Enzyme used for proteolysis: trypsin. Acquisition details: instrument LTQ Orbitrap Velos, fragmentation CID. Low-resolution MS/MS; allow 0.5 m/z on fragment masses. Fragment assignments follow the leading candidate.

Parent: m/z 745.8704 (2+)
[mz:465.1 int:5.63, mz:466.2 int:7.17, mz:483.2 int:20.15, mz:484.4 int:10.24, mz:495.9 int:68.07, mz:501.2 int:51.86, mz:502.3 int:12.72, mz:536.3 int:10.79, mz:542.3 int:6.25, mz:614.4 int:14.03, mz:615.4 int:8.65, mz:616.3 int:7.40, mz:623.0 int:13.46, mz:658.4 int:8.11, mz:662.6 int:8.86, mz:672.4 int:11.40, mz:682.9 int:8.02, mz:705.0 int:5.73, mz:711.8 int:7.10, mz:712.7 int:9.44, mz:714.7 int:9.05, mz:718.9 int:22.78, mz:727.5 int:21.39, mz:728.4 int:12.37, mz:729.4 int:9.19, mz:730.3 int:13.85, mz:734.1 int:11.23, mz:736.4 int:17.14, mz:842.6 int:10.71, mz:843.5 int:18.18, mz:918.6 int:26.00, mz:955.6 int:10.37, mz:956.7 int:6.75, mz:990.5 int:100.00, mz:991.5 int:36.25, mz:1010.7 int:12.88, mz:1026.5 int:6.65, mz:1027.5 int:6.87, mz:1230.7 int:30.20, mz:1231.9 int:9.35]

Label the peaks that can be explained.
465.1 -> y4, 536.3 -> y5 +A, 990.5 -> y9, 501.2 -> b5, 727.5 -> b7 +PE, 842.6 -> b8 +D, 955.6 -> b9 +L, 1026.5 -> b10 +A, 542.3 -> b11++ +G, 1230.7 -> b12 +F, 672.4 -> b13++ +I, 483.2 -> b5-H2O, 502.3 -> b5 isotope, 728.4 -> b7 isotope, 956.7 -> b9 isotope, 991.5 -> y9 isotope

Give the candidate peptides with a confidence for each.
#1 GKSEVPEDLAGFIE, firm

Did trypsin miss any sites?
1 missed: after K2.

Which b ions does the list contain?
b5, b7, b8, b9, b10, b11, b12 and b13.

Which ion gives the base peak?
The ion at m/z 990.5 is y9, corresponding to the last 9 residues (PEDLAGFIE), charge 1+.

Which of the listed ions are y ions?
y4, y5 and y9.